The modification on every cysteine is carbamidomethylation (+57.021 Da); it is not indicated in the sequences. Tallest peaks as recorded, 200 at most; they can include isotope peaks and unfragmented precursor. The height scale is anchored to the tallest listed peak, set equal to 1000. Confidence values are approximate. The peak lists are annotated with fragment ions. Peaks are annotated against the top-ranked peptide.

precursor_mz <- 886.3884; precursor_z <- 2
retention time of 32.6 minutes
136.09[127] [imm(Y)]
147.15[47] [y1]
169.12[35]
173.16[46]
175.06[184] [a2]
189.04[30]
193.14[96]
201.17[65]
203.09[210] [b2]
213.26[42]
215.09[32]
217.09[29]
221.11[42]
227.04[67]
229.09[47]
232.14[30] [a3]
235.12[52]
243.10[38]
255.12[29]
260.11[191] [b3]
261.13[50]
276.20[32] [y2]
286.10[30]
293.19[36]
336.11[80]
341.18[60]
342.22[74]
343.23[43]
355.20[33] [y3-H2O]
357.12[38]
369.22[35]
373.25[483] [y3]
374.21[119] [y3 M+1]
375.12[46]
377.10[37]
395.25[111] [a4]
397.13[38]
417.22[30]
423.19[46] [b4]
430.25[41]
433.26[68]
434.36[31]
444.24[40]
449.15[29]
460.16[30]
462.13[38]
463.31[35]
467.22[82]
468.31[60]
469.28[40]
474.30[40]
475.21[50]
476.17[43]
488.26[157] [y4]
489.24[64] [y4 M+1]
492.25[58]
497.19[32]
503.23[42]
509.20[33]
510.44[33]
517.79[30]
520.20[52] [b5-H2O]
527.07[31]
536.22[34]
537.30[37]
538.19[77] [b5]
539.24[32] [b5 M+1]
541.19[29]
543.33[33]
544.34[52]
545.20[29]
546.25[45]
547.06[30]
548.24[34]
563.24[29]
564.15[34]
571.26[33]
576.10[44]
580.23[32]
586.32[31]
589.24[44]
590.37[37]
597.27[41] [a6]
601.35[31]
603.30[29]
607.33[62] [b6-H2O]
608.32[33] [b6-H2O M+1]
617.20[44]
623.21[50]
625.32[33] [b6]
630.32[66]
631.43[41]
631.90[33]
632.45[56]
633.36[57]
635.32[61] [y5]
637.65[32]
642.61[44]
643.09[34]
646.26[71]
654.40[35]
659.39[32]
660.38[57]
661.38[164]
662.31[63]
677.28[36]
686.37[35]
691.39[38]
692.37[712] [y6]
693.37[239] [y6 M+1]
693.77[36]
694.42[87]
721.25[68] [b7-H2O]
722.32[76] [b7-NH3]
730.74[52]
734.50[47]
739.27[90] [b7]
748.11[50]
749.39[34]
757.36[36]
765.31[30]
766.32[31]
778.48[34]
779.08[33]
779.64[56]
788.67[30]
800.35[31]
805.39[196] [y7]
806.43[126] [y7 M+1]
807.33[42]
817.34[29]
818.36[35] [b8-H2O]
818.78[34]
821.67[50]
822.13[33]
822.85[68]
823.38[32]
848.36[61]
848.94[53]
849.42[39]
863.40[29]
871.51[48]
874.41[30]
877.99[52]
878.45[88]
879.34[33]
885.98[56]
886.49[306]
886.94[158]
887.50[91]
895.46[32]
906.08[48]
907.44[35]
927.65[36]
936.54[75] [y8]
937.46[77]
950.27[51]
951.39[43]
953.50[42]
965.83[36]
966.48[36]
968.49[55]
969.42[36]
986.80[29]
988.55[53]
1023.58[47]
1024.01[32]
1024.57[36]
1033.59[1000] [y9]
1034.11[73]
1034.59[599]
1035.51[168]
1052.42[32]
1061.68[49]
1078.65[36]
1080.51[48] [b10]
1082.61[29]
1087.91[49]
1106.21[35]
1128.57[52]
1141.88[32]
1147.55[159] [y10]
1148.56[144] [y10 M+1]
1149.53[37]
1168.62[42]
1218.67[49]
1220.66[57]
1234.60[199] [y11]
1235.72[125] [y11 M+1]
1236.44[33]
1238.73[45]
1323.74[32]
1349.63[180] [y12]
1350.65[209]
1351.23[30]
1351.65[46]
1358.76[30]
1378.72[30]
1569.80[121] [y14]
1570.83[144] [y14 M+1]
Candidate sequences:
#1 AMGYDSNPMIGFDPEK (confidence 99%)
PTMs: none; Chemical formula: C77H114N18O26S2; Error: +1.7 ppm; Explained intensity: 42%; Organism: Nitrosopumilus maritimus; Observed mass: 1770.762 Da; Residues whose order the peaks leave open: A1-M2

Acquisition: The sample under study is from Nitrosopumilus maritimus SCM1. Sample details: strain: SCM1; material: whole cells; medium: trace metal clean medium with 1 mM ammonia. Digestion protease: trypsin. The mass spectrometer used for acquisition was Orbitrap Fusion. The fragment scans are low resolution (about ±0.5 m/z).